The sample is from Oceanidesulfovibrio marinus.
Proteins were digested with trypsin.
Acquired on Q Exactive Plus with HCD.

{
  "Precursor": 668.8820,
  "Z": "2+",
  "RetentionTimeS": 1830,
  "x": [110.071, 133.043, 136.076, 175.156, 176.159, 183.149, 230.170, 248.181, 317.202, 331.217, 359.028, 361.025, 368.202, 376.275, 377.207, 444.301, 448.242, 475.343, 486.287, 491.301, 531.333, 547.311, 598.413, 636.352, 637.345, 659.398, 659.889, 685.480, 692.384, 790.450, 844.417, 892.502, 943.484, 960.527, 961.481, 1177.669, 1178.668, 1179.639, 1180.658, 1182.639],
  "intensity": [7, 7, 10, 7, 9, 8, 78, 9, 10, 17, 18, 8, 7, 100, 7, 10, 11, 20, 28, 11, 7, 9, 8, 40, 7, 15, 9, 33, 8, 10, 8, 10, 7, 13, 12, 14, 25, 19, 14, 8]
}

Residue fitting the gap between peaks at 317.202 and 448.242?
The spacing of 131.040 matches methionine (M), whose residue mass is 131.040.

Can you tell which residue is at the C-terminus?
Lysine, i.e. K.

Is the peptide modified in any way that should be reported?
Yes, report a TMT 6/10/11-plex tag on the N-terminus and a TMT 6/10/11-plex tag on K8.

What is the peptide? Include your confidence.
[TMT6plex]-SMVGELDK[TMT6plex]
Posterior probability: 99%
Other candidates: none

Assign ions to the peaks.
376.275  y1
230.170  whole tag
961.481  b7
448.242  b2
491.301  y2
790.450  y5
317.202  b1
547.311  b3

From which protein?
HAMP domain-containing protein (E8L03_16170, A0ABX6NJH4), residues 382 to 389; the same sequence is also encoded elsewhere (other genes: 1).

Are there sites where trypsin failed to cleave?
None present.

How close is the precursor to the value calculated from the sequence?
m/z (calc) = 668.8810; error = +1.5 ppm.

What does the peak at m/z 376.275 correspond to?
The ion y1 gives the peak at m/z 376.275; it corresponds to the last residue (K), charge 1+.